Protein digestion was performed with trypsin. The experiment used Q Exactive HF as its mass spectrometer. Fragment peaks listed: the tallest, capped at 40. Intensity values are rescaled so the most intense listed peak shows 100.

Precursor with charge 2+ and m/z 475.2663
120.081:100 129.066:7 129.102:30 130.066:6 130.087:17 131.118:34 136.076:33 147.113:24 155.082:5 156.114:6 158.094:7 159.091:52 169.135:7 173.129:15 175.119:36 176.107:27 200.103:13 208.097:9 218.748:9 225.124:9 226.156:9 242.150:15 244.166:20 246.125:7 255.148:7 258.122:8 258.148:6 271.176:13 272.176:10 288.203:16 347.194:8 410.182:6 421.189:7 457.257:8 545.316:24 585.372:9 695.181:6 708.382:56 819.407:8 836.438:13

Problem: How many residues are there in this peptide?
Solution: Number of residues: 7.

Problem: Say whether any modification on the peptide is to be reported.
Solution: No, there is none to report.

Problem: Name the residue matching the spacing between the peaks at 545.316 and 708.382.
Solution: The gap equals 163.066 and corresponds to tyrosine (Y), which has a residue mass of 163.063.

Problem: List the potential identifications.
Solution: IQYAWIR (prob. 99%)

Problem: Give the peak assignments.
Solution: 175.119 (y1), 288.203 (y2), 545.316 (y4), 708.382 (y5), 836.438 (y6), 242.150 (b2), 158.094 (y1-NH3), 271.176 (y2-NH3), 457.257 (y3-NH3), 819.407 (y6-NH3), 225.124 (b2-NH3), 258.122 (int AW), 421.189 (int YAW), 136.076 (imm. Y), 159.091 (imm. W)

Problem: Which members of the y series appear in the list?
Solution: y1, y2, y4, y5 and y6.

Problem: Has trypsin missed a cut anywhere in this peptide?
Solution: It has none.